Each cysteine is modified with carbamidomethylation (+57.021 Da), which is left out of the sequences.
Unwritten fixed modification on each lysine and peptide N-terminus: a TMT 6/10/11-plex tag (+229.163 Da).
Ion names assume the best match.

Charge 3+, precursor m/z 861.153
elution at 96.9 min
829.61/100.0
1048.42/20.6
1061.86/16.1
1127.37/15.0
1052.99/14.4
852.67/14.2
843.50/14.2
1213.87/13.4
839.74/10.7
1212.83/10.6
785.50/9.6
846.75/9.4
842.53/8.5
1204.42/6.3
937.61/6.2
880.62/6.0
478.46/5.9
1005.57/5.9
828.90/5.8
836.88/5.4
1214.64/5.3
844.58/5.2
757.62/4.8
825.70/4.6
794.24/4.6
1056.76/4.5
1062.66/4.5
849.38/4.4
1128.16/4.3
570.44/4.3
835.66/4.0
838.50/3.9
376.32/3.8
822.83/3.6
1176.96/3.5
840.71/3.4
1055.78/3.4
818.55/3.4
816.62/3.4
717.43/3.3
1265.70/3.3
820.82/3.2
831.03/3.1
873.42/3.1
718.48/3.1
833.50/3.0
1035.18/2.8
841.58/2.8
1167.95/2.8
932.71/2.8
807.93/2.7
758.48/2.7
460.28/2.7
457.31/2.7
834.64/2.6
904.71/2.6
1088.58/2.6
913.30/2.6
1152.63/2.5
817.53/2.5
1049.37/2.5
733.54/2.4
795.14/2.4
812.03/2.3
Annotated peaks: 1061.86 = y20^2, 1127.37 = y21^2, 460.28 = b2, 1204.42 = b21^2, 937.61 = b7-H2O, 1152.63 = b9-H2O, 1052.99 = y20-H2O^2 or y20-NH3^2
Peptide call: VMPTVPTSQVTGPPPQPPPIRR
Probability correct: 0.60
Not ruled out: none of these [0.40]

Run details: Species sampled: Homo sapiens. Digestion was done with trypsin. Setup: Orbitrap Fusion Lumos, CID. Fragment m/z values are accurate only to about 0.5.